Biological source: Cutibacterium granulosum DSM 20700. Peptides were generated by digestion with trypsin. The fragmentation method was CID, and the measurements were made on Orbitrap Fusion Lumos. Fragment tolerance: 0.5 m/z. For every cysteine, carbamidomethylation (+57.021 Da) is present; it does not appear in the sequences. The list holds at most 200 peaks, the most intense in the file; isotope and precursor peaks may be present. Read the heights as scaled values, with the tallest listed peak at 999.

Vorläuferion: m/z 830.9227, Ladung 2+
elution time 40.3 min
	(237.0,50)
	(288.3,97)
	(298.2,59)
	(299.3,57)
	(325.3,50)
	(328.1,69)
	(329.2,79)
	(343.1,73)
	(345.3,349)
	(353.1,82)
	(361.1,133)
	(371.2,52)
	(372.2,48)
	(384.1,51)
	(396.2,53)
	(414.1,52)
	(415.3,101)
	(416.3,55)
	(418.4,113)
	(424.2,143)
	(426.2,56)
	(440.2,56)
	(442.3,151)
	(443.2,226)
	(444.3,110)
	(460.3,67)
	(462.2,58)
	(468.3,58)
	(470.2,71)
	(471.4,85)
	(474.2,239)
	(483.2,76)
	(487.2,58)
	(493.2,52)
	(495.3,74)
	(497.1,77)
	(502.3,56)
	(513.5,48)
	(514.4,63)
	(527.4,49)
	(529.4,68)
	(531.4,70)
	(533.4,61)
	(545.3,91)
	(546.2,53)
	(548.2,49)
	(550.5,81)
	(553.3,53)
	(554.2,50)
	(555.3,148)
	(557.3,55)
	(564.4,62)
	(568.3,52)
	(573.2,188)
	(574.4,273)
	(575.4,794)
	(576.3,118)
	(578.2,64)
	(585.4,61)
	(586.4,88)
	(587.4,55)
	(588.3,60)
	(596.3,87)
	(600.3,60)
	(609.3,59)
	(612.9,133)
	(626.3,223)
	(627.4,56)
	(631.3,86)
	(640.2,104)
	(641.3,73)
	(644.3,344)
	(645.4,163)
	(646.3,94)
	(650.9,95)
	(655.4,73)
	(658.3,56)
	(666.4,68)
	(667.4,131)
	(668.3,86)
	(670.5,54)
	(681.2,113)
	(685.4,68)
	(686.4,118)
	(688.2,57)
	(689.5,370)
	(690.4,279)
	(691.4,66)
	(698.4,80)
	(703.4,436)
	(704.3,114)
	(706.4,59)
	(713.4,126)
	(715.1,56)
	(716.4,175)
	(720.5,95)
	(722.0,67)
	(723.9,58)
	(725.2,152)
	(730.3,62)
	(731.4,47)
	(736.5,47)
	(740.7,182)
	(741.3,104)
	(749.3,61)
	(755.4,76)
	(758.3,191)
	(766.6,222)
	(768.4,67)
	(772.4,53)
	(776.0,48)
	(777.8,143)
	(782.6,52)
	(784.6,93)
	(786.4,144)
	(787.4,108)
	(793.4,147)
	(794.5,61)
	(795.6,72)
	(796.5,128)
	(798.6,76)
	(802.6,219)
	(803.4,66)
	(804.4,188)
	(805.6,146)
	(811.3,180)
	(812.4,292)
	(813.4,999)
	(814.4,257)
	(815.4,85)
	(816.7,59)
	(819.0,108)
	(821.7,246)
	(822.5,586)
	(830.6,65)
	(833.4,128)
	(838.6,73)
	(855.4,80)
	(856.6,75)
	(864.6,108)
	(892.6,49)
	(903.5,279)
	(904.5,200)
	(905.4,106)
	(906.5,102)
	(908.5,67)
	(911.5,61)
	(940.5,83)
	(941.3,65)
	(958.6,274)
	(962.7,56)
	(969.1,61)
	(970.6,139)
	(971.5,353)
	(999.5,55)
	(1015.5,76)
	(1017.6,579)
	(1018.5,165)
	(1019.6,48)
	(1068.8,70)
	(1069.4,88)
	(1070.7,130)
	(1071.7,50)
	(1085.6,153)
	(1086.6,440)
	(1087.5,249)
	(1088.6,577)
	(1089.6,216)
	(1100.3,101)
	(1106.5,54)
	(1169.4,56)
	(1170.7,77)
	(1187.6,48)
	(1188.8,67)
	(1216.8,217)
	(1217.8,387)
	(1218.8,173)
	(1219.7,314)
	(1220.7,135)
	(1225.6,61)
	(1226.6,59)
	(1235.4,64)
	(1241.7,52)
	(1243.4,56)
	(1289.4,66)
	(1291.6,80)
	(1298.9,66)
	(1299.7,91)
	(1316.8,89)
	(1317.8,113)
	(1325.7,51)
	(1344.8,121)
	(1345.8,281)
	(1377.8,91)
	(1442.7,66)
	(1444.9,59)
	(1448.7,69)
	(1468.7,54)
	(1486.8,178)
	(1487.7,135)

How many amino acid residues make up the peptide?
16 residues long.

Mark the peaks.
y2 +LR 288.3; y3 +G 345.3; y4 +E 474.2; y5 +T 575.4; y6 +Q 703.4; y8 +AE 903.5; y9 +N 1017.6; y10 +A 1088.6; y11 +M 1219.7; y13 +SA 1377.8; y13++ 689.5; y14 +A 1448.7; b4 371.2; b5 +A 442.3; b6 +M 573.2; b7 +A 644.3; b10 +NAE 958.6; b11 +Q 1086.6; b12 +T 1187.6; b13 +E 1316.8; b15 +GL 1486.8; y6-H2O 685.4; y6-NH3 686.4; y9-H2O 999.5; b6-H2O 555.3; b7-H2O 626.3; b10-H2O 940.5; b12-NH3 1170.7; b13-NH3 1299.7; b15-H2O 1468.7; y5 iso1 576.3; b7-H2O iso1 627.4; b7 iso1 645.4; y6 iso1 704.3; y8 iso1 904.5; y9 iso1 1018.5; b11 iso1 1087.5; y10 iso1 1089.6; y11 iso1 1220.7; b15 iso1 1487.7

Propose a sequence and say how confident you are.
{"VIASAMANAEQTEGLR": "very high, 99%"}

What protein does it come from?
Large ribosomal subunit protein uL22 (rplV, U1G9Q9), residues 68 to 83.

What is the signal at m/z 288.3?
The m/z 288.3 peak is y2, meaning the last 2 residues (LR), charge 1+.